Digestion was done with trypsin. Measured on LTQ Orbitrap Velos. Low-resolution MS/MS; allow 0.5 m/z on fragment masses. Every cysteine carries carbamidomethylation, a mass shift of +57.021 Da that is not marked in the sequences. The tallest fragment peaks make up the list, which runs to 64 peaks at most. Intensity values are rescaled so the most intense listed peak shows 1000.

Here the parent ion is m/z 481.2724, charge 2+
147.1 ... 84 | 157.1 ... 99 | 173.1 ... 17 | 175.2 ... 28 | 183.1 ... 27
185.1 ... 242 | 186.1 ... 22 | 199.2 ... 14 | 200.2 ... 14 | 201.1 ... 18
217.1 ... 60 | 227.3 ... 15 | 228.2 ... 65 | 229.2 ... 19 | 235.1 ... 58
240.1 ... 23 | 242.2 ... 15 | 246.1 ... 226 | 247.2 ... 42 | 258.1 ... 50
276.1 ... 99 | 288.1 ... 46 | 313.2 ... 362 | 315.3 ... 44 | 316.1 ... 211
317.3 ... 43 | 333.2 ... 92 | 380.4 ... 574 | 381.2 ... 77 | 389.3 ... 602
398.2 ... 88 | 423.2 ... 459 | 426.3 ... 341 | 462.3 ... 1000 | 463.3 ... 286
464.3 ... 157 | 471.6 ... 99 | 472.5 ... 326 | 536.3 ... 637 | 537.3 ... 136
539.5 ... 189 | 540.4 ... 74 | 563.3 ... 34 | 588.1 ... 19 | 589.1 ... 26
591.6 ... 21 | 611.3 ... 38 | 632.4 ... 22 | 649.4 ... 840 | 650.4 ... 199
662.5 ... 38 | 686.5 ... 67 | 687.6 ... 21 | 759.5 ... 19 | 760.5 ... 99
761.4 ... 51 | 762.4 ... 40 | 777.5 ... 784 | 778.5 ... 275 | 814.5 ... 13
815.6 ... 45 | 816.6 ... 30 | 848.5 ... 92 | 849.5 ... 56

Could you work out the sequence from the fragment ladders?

The neutral mass calculated from the precursor m/z 481.2724 and charge 2+ is 960.530 Da.

Take water plus a proton (19.018) as the start and read the y series from the C-terminus:
y1 147.1: +128.1 = K/Q
y2 276.1: +129.0 = E
y3 423.2: +147.1 = perhaps F, or M(+15.99)
y4 536.3: +113.1 = L/I
y5 649.4: +113.1 = L/I
y6 777.5: +128.1 = K/Q
y7 848.5: +71.0 = A
How far from the last y ion to MH+? 113.0 = L/I

For the b series, read from the N-terminus and start from a proton (1.007):
b2 185.1: +184.1 = a gap that fits A + L/I, or P + S (order open)
b3 313.2: +128.1 = K/Q
b4 426.3: +113.1 = L/I
b5 539.5: +113.2 = L/I
b6 686.5: +147.0 = perhaps F, or M(+15.99)
b7 815.6: +129.1 = E
From the final b ion to the full peptide (MH+, water subtracted): 127.9 = K/Q

Sequence with mass gaps: LA(K/Q)LL[gap 147.0]E(K/Q). I and L are not distinguished.

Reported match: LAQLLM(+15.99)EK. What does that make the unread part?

- M(+15.99): calculated 147.035, observed 147.0
The whole peptide comes to 960.531 Da, against 960.530 measured.

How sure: high, 99%
Explained peaks:
mz,ion
147.1,y1 +K
276.1,y2 +E
423.2,y3 +M(+15.99)
536.3,y4 +L
649.4,y5 +L
777.5,y6 +Q
389.3,y6^2
848.5,y7 +A
185.1,b2 +LA
313.2,b3 +Q
426.3,b4 +L
539.5,b5 +L
686.5,b6 +M(+15.99)
815.6,b7 +E
258.1,y2-H2O
632.4,y5-NH3
760.5,y6-NH3
157.1,a2
472.5,parent-H2O^2
537.3,y4 iso1
540.4,b5 iso1
650.4,y5 iso1
687.6,b6 iso1
761.4,y6-NH3 iso1
778.5,y6 iso1
816.6,b7 iso1
849.5,y7 iso1